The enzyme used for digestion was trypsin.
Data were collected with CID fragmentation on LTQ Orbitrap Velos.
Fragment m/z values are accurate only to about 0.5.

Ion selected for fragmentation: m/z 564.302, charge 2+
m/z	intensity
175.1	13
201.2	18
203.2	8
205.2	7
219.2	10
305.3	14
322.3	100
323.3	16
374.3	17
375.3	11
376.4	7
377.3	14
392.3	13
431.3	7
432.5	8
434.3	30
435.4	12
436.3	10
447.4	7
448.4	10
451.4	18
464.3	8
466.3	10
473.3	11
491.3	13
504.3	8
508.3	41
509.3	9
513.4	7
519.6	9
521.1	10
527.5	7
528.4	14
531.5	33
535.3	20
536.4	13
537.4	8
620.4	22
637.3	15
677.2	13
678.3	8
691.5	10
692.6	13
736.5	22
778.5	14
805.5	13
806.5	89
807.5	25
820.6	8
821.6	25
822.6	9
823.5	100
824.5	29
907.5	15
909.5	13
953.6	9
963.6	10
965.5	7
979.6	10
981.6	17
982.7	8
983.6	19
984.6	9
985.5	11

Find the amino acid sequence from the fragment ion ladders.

At charge 2+, a precursor m/z of 564.302 gives a neutral mass of 1126.589 Da.

y ladder, read from the C-terminal end, beginning with water plus a proton (19.018):
y1 175.1: +156.1 = R
y2 322.3: +147.2 = F
y3 451.4: +129.1 = E
y4 508.3: +56.9 = G
y5 637.3: +129.0 = E
y6 736.5: +99.2 = V
Step from the final y ion to the whole peptide (MH+): 391.1 = S with the terminal +304.21

b series | from N-terminus | start H+ (1.007):
b1 392.3: +391.3 = S with the terminal +304.21
b3 620.4: +228.1 = tentatively D + L/I, or E + V, or M + P, or N + N, order unknown
b? 806.5: +186.1 = tentatively W, or A + D, or E + G, or S + V, order unknown
b? 953.6: +147.1 = F
Between the last b ion and the whole peptide (MH+ - H2O): 156.0 = R

Peptide matched to the spectrum: [iTRAQ8plex]-SVEGEFR, computed mass 1126.593 Da.

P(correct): 99%
Matched peaks: [(322.3, "y2"), (806.5, "b5"), (508.3, "y4"), (807.5, "b5+i"), (736.5, "y6"), (620.4, "b3"), (451.4, "y3"), (637.3, "y5"), (305.3, "y2-NH3"), (175.1, "y1"), (491.3, "b2 or y4-NH3"), (392.3, "b1"), (473.3, "b2-H2O"), (509.3, "y4+i"), (953.6, "b6")]